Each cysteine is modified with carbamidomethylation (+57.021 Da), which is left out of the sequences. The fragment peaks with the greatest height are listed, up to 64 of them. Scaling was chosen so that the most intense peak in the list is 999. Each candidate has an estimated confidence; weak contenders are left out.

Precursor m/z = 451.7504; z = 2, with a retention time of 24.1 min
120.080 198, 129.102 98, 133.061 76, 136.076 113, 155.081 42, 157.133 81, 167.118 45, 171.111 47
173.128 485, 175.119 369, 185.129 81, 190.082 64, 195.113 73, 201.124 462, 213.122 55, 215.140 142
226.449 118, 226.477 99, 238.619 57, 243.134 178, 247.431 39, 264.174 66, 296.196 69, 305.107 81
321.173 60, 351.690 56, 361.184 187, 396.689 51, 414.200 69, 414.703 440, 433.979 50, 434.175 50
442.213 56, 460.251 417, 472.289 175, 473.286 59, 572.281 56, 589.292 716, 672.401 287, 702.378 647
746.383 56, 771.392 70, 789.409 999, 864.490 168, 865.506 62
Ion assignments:
ion	m/z
y1	175.119
y3	361.184
y4	460.251
y5	589.292
y6	702.378
y6^2	351.690
y7	789.409
b2	201.124
y7-H2O	771.392
b3-H2O	296.196
a2	173.128
int. VA	171.111
int. IE-CO	215.140
int. IE	243.134
Plausible peptides:
1) ISIEVADR	99%
PTMs: none | Bonds covered: 6 of 7 | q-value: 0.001 | Order taken from the database: A6-D7

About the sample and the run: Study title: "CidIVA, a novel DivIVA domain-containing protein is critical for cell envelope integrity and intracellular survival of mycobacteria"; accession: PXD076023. Sample conditions: organism: Mycobacterium smegmatis; material: cell lysate immunoprecipitate; treatment: anti-FLAG pull-down; time: 12 h growth. The proteins underwent trypsin digestion. Mass spectrometer: orbitrap. Fragmentation method: HCD.